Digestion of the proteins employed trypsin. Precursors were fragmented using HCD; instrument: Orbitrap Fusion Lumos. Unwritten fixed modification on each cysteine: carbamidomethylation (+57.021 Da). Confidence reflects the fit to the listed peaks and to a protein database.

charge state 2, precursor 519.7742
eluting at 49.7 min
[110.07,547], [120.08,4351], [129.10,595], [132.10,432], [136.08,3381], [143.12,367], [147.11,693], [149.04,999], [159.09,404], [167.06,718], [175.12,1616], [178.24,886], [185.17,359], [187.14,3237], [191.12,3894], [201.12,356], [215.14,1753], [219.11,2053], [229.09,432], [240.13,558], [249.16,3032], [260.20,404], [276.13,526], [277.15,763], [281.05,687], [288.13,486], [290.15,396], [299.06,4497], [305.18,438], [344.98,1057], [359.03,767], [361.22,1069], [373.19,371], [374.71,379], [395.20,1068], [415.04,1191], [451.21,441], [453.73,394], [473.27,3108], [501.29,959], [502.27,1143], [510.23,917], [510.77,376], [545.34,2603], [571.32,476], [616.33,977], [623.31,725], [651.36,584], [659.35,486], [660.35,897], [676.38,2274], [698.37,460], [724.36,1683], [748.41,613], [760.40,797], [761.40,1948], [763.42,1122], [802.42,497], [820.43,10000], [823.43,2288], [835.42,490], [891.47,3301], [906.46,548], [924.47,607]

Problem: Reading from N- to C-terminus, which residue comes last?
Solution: Residue: arginine (R).

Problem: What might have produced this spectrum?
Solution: FAGSMAISVR
Assignment confidence: 0.99

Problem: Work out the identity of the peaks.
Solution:
y1	175.12
y3	361.22
y5	545.34
y6	676.38
y7	763.42
y8	820.43
y9	891.47
b2	219.11
b3	276.13
y6-NH3	659.35
y8-H2O	802.42
a2	191.12
precursor-H2O^2	510.77
immonium F	120.08

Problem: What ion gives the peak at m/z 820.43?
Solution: That's y8 at m/z 820.43, in other words the last 8 residues (GSMAISVR), charge 1+.